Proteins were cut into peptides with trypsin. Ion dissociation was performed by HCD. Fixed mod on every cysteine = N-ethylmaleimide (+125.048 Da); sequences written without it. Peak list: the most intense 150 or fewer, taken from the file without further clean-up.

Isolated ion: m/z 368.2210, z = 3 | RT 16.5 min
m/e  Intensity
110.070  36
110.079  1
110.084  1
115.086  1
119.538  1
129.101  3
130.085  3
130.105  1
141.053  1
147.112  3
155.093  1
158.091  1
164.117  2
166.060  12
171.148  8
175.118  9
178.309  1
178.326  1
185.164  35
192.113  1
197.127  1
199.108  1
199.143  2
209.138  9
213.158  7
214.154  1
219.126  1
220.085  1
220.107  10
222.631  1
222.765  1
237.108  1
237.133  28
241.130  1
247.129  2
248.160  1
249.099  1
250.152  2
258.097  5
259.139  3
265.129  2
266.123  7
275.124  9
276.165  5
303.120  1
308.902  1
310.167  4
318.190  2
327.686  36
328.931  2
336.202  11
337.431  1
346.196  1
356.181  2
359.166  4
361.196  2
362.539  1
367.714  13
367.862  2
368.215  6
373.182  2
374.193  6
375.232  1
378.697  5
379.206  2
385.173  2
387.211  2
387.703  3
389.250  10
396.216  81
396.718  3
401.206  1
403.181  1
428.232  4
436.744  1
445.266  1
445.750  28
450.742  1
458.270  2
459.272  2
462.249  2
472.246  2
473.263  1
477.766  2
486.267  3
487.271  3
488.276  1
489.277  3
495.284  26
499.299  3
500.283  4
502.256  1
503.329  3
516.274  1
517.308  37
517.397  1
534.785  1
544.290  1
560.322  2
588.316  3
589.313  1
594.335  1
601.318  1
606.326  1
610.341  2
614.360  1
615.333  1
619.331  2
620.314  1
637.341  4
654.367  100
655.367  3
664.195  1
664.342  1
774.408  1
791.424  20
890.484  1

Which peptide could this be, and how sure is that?
IVVHHQITR, very strong

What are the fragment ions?
- y5, 654.367
- y6(2+), 396.216
- y4, 517.308
- y5(2+), 327.686
- H immonium, 110.070
- a2, 185.164
- VH internal, 237.133
- y7(2+), 445.750
- y8(2+), 495.284
- y6, 791.424
- VVH internal, 336.202
- y3, 389.250
- VH-CO internal, 209.138
- y1, 175.118
- HH internal, 275.124
- VV-CO internal, 171.148
- b2, 213.158
- HQ internal, 266.123
- VHH internal, 374.193
- y2, 276.165
- y5-NH3, 637.341
- y4-NH3, 500.283
- y4-H2O, 499.299
- y5 iso1, 655.367
- y6(2+) iso1, 396.718
- y2-NH3, 259.139
- y6-NH3(2+), 387.703
- HQI internal, 379.206
- y6-H2O(2+), 387.211
- HH-CO internal, 247.129
- y4-H2O(2+), 250.152
- VV internal, 199.143
- y7-H2O(2+), 436.744
- y1-NH3, 158.091
- VVHH internal, 473.263
- HHQ internal, 403.181